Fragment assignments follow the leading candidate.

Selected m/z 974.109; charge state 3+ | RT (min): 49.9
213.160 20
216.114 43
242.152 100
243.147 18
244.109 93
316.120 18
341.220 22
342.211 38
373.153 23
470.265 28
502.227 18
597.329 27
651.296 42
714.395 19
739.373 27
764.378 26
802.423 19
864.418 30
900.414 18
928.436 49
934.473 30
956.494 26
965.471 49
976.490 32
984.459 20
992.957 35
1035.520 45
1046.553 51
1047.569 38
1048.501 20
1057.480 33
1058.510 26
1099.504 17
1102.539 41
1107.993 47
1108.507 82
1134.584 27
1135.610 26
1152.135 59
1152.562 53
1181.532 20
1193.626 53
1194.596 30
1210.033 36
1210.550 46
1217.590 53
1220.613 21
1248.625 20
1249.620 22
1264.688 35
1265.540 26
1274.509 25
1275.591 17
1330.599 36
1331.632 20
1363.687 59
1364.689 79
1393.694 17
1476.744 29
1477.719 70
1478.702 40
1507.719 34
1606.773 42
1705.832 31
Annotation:
ion	m/z
y8	965.47
y9	1102.54
y12	1477.72
y12^2	739.37
y14^2	864.42
y16^2	928.44
y17^2	992.96
y18^2	1057.48
y19^2	1107.99
y20^2	1181.53
y21^2	1210.03
b2	244.11
b3	373.15
y17-NH3^2	984.46
y19-NH3^2	1099.50
y23-NH3^2	1330.60
a2	216.11
Ranking:
#1 GWEEGFTEEGASYFIDHNQQTTAFR, probability 0.99
Calculated monoisotopic mass: 2919.2736 Da | Explained intensity: 29% | Backbone bonds with an ion: 12 of 24 | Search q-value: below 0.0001 | Protein's organism: Homo sapiens | Precursor neutral mass: 2919.305 Da

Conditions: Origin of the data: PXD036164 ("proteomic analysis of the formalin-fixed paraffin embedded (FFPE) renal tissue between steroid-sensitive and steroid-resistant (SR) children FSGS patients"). Sample organism: Homo sapiens. Experimental condition: material: kidney biopsy, formalin-fixed paraffin-embedded; clinical group: focal segmental glomerulosclerosis (children). Peptides were produced with trypsin as the protease. Note that the data were acquired on Q Exactive HF with HCD fragmentation.